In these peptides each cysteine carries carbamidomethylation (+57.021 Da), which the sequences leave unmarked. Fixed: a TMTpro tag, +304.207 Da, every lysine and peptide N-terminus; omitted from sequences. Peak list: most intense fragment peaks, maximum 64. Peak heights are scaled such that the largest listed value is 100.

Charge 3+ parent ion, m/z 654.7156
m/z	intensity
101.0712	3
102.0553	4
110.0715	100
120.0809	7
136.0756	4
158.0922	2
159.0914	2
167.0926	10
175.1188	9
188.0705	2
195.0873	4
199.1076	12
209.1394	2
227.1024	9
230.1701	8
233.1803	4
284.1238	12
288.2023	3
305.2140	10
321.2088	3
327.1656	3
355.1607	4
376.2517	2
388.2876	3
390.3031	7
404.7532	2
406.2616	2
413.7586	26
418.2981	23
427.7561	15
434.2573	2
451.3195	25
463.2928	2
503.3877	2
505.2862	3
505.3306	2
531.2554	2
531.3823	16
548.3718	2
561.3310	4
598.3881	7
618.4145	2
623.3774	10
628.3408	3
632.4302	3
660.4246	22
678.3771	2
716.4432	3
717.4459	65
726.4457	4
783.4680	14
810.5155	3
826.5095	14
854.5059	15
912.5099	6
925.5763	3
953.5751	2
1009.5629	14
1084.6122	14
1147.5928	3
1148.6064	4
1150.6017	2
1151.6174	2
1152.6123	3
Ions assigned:
y1 +K 451.3195
y2 +F 598.3881
y4 +AG 726.4457
y5 +G 783.4680
y6 +E 912.5099
y7 +P 1009.5629
y7(2+) 505.2862
b1 +L 418.2981
b2 +L 531.3823
b3 +E 660.4246
b4 +G 717.4459
b5 +H 854.5059
b5(2+) 427.7561
b6 +V 953.5751
a1 390.3031
a2 503.3877
a3 632.4302
a5 826.5095
a6 925.5763
internal GH-CO 167.0926
internal GH 195.0873
internal PE-CO 199.1076
internal PE 227.1024
internal PEG 284.1238
internal PEGA 355.1607
imm. E 102.0553
imm. H 110.0715
imm. F 120.0809
cleaved tag 305.2140
Top hit: LLEGHVPEGAGFK
How sure: 0.99
Mods: only the fixed ones | Formula: C78[13C]14H146N18[15N]4O24 | Theoretical neutral mass: 1961.1231 Da | Precursor mass error: +0.9 ppm | Share of listed intensity explained: 74% | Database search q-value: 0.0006 | Taxon: Homo sapiens | Stretches of unproven order: A10-G11

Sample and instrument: This one is from Homo sapiens. The sample: strain: PC3; fraction: 12. Enzyme: trypsin. Fragmentation was carried out by HCD, with Q Exactive as the instrument.